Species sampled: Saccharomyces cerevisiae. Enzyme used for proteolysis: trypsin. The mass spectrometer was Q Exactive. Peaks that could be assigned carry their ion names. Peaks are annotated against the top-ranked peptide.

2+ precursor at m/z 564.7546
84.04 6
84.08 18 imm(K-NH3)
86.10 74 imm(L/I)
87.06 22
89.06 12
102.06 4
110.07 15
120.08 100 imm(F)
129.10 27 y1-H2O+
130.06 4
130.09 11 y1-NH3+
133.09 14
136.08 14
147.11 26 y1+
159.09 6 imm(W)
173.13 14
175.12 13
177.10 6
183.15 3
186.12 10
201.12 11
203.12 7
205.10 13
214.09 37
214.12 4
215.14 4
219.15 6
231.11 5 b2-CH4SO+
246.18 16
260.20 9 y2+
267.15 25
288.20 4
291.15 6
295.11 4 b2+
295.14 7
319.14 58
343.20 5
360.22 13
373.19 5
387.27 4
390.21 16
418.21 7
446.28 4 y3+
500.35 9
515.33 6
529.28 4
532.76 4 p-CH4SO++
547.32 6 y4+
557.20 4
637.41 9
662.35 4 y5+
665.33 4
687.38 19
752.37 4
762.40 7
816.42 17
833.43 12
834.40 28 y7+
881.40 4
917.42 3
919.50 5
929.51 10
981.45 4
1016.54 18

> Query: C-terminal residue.
Lysine (K)

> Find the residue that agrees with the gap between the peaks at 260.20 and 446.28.
Observed difference: 186.08. Matching residue: tryptophan (W). Residue mass: 186.08.

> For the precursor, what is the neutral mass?
It comes to 1127.495 Da, via (m/z − 1.00728) × 2.

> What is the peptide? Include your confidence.
1. FM(ox)GDDTWLK | confident

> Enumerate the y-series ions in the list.
y1, y2, y3, y4, y5 and y7.

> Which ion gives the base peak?
m/z 120.08 is identified as imm(F), representing the immonium ion of phenylalanine.

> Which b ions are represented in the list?
b2.